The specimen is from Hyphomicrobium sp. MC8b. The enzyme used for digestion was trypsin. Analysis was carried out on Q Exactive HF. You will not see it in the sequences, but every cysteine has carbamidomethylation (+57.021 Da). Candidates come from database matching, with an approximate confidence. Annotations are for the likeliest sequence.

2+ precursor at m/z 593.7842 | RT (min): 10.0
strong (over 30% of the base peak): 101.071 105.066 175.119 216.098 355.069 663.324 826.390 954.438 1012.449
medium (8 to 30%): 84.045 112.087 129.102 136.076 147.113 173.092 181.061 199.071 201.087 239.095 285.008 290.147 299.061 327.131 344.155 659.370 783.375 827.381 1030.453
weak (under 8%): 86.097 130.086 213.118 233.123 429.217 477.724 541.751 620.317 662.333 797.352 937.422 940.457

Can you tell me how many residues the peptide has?
Peptide length = 9 residues.

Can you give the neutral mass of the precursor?
Result 1185.554 Da; calc: (m/z − 1.00728) × 2.

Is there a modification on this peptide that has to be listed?
No.

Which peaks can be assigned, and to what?
175.119 = y1; 290.147 = y2; 216.098 = b2; 344.155 = b3; 1012.449 = b8; 429.217 = y3-17; 662.333 = y5-18; 663.324 = y5-17; 826.390 = y6-17; 954.438 = y7-17; 477.724 = y7-17^2; 541.751 = y8-17^2; 199.071 = b2-17; 327.131 = b3-17; 84.045 = imm. Q-17; 101.071 = imm. Q; 112.087 = imm. R-17; 136.076 = imm. Y

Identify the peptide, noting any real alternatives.
SQQYAYRDR
Confidence: 95%

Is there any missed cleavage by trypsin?
The sequence shows 1: after R7.